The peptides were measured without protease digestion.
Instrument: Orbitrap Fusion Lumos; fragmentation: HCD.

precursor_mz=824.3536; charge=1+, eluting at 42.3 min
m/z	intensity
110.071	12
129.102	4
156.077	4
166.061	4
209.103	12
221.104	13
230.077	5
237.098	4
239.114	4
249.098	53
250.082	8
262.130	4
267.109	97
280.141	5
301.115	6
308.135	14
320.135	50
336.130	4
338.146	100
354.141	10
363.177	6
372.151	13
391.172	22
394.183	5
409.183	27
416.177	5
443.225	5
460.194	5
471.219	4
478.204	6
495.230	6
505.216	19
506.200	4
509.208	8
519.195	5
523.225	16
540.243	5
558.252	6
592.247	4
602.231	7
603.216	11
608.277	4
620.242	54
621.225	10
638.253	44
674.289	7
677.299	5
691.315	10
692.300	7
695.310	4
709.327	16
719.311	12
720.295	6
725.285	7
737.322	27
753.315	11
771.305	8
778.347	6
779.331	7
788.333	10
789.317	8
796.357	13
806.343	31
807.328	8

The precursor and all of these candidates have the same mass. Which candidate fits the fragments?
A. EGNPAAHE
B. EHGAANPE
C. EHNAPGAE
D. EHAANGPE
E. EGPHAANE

(D)

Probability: 99%
Assigned peaks: imm H = 110.071 | a2 = 239.114 | b2 = 267.109 | internal-HAA = 280.141 | b3 = 338.146 | b4-H2O = 391.172 | internal-HAAN = 394.183 | b4 = 409.183 | y4 = 416.177 | a5 = 495.230 | b5-H2O = 505.216 | b5-NH3 = 506.200 | b5 = 523.225 | y6-H2O = 540.243 | y6 = 558.252 | b7 = 677.299 | y7 = 695.310 | prec-H2O = 806.343 | prec-NH3 = 807.328